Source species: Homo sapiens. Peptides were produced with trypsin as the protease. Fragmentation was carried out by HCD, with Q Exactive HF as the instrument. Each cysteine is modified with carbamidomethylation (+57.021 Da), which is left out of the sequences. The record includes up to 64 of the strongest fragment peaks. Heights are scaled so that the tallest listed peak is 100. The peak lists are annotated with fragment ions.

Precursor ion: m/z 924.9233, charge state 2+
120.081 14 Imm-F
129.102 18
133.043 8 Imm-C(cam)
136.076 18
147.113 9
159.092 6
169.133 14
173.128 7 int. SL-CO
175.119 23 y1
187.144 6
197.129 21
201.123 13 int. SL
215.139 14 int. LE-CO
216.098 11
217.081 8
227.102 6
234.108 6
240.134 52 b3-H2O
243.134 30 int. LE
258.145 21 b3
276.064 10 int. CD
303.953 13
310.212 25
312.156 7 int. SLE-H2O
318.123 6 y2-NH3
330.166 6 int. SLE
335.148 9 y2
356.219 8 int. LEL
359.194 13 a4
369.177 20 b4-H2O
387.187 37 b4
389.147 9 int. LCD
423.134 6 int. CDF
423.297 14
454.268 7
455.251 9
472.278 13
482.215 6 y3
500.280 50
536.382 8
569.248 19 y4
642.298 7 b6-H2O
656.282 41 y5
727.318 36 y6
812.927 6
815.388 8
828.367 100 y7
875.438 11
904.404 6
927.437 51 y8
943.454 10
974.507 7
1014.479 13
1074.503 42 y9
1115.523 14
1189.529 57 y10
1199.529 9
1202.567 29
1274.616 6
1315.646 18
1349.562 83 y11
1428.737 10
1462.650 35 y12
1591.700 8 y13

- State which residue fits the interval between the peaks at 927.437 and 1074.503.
  The gap amounts to 147.066; the matching residue is phenylalanine (F) at residue mass 147.068.

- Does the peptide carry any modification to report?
  Negative.

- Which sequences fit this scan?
  GSLELCDFVTASSFCR, probability 0.99

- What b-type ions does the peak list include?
  b3 and b4.

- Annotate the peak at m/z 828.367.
  The peak at m/z 828.367 is the ion y7, which here means the last 7 residues (TASSFCR), charge 1+.